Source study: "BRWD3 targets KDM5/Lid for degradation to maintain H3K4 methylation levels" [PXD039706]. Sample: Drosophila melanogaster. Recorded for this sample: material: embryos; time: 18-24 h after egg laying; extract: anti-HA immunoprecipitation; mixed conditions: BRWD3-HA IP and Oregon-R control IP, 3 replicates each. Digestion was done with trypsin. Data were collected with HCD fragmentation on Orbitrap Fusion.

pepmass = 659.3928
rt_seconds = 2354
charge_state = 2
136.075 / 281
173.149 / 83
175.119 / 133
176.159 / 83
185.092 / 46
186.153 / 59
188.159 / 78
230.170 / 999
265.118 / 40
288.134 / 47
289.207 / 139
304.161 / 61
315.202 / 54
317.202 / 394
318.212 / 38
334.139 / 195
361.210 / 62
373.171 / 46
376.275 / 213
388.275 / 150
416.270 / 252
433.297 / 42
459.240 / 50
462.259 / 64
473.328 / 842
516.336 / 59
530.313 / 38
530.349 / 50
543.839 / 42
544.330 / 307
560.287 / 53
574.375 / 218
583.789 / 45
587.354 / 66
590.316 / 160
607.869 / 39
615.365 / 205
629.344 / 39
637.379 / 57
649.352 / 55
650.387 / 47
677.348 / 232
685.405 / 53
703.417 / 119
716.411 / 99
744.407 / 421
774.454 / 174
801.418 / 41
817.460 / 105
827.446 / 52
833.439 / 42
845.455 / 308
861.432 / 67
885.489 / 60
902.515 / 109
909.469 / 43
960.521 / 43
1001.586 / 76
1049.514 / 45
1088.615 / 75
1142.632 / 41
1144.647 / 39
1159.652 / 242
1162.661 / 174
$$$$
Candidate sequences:
1. (tmt)-SVQAETPK(tmt) (0.99)
Modified residues: a TMT 6/10/11-plex tag on the N-terminus and a TMT 6/10/11-plex tag on K8
Formula: C52[13C]8H102N12[15N]2O18
Error: +0.4 ppm
Cleavages seen: 7 of 7
Matched peaks: tag ion (230.170); a1 (289.207); b1 (317.202); y1 (376.275); a2 (388.275); b2 (416.270); y2 (473.328); a3 (516.336); b3 (544.330); y3 (574.375); b4 (615.365); p-H2O++ (650.387); y4-H2O (685.405); y4 (703.417); a5 (716.411); b5 (744.407); y5 (774.454); a6 (817.460); b6-H2O (827.446); b6 (845.455); y6-NH3 (885.489); y6 (902.515); y7 (1001.586)